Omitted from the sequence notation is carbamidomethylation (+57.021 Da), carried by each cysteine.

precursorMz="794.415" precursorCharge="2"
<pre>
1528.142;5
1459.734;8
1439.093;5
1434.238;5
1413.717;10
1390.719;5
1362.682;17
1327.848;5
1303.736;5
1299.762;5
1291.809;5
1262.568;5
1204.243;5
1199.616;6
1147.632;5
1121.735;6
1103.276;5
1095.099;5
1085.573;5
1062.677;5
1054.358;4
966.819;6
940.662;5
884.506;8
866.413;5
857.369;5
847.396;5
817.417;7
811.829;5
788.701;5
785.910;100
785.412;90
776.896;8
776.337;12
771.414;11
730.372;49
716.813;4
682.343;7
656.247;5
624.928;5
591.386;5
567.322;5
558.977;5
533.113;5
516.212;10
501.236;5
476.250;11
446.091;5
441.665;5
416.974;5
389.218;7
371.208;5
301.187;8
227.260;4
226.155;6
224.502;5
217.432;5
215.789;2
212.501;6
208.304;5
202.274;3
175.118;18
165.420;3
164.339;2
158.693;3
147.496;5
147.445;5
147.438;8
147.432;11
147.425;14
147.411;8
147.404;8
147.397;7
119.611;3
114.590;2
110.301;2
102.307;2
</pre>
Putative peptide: KPYNSNIGFYTKR (99%)
Modifications: none
Calculated mass: 1586.8205 Da
Bonds covered: 8 of 12
Precursor neutral mass: 1586.815 Da
Order taken from the database: S5-N6, G8-F9, Y10-K12
What each peak is: 175.118 y(1)+, 567.322 y(4)+, 771.414 y(6)+, 884.506 y(7)+, 1085.573 y(9)+, 1199.616 y(10)+, 1362.682 y(11)+, 1459.734 y(12)+, 730.372 y(12)++, 226.155 b(2)+, 389.218 b(3)+, 817.417 b(7)+, 1413.717 b(12)+, 371.208 b(3)-H2O+, 785.412 p-H2O++, 785.910 p-NH3++

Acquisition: Sample conditions: run type: standard. Note that fragmentation was by HCD. Origin: chemical peptide synthesis.